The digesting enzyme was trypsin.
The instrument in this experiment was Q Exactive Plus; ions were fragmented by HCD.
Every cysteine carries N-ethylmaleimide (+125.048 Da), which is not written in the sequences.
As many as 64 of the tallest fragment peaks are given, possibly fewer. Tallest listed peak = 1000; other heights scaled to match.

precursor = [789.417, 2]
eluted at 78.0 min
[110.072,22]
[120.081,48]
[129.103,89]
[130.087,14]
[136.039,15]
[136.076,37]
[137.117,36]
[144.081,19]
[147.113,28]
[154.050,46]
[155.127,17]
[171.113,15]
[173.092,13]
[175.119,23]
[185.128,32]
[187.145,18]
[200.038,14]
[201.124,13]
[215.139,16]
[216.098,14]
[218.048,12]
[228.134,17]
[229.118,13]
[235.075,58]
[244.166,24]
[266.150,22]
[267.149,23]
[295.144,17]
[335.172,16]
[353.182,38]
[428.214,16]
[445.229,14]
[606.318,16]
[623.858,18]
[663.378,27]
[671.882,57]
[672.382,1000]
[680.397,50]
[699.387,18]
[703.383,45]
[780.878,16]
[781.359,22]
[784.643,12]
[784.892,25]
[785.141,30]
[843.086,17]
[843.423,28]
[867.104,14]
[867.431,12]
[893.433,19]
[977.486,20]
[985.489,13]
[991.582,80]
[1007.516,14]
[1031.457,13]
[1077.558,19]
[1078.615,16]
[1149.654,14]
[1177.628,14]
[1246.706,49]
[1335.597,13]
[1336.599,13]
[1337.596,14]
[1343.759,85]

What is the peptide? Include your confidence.
SM[Oxidation]PPASPTLPSPTIR[Label:13C(6)15N(4)]
Estimated confidence: 99%

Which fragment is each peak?
185.128 = y1 | 187.145 = internal TL-CO | 215.139 = internal TL | 235.075 = b2 | 266.150 = internal PPA | 353.182 = internal PPAS | 623.858 = y12^2 | 663.378 = y6-NH3 | 672.382 = y13^2 | 680.397 = y6 | 977.486 = b10-H2O | 991.582 = y9 | 1078.615 = y10 | 1149.654 = y11 | 1246.706 = y12 | 1343.759 = y13

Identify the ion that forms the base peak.
That's y13^2 at m/z 672.382, in other words the last 13 residues (PPASPTLPSPTIR), charge 2+.

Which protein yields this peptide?
asparaginase (CG-6428, Q9W4N6), residues 20 to 34.

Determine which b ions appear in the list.
b2.

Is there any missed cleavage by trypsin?
No missed cleavages.